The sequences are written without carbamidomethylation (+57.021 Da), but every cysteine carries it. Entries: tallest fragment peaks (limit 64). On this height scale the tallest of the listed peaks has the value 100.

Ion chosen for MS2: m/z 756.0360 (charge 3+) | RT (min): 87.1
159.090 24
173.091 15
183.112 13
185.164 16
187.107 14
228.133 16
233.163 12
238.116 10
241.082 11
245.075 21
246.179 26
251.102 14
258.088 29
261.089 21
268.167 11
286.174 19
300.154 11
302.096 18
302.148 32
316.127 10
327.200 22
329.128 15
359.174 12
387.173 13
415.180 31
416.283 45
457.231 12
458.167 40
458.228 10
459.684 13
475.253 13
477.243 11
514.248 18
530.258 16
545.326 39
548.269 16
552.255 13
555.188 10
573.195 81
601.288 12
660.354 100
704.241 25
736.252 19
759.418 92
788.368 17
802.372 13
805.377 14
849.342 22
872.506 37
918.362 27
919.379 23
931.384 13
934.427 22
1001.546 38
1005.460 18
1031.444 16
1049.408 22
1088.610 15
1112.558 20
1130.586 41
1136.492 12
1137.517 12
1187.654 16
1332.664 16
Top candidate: ATFLDAWEAMEELVDEGLVK [99%]
Elemental formula: C102H156N22O34S | Matched intensity: 51% | Source protein: Aldo-keto reductase family 1 member B10 (AKR1B10, O60218) | Position in protein: 136-155 | Neutral mass: 2265.086 Da | Order not fixed by the main ion series: A1-T2, F3-D5, A6-W7, G17-L18, V19-K20
Ion assignments: 159.090 [imm. W] | 173.091 [b2] | 245.075 [internal-DE] | 246.179 [y2] | 261.089 [internal-ME] | 300.154 [internal-LDA] | 302.096 [internal-DEG] | 302.148 [b3-H2O] | 316.127 [internal-WE] | 415.180 [internal-DEGL] | 416.283 [y4] | 530.258 [b5-H2O] | 545.326 [y5] | 548.269 [b5] | 601.288 [b6-H2O] | 660.354 [y6] | 759.418 [y7] | 805.377 [b7] | 872.506 [y8] | 934.427 [b8] | 1001.546 [y9] | 1005.460 [b9] | 1130.586 [y10] | 1136.492 [b10] | 1332.664 [y12]

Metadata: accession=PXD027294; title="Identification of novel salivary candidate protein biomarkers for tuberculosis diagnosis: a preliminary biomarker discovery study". Organism(s): Homo sapiens. The sample: material: saliva. enzyme=trypsin. The instrument in this experiment was Q Exactive; ions were fragmented by HCD.